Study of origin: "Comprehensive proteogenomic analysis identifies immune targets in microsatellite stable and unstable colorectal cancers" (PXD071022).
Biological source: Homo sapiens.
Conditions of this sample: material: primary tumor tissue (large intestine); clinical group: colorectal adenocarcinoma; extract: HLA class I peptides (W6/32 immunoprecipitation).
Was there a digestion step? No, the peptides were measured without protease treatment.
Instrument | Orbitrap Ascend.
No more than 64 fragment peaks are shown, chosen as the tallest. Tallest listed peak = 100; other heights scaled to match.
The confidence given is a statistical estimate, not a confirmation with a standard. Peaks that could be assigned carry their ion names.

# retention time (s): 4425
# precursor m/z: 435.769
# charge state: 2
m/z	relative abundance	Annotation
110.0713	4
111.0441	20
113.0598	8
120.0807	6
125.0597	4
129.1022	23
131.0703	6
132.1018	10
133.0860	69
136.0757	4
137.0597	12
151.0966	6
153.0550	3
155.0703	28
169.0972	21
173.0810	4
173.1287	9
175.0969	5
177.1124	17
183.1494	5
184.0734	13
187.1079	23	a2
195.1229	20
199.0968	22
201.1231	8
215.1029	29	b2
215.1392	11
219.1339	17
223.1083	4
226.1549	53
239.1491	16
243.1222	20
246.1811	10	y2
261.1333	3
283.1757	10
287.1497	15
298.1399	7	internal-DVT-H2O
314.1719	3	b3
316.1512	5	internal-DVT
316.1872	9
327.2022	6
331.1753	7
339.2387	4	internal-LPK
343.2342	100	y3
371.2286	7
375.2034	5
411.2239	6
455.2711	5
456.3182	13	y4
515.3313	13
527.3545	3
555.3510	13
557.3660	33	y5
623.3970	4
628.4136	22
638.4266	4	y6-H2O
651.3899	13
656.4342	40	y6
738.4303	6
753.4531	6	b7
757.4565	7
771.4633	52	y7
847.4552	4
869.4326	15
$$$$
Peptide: VDVTLPKV (0.99)
Mods: none
Calculated monoisotopic mass: 869.5222 Da
Matched intensity: 35%
Bond coverage: 7 of 7
Protein: Neuroblast differentiation-associated protein AHNAK (AHNAK, Q09666)
Order not fixed by the main ion series: none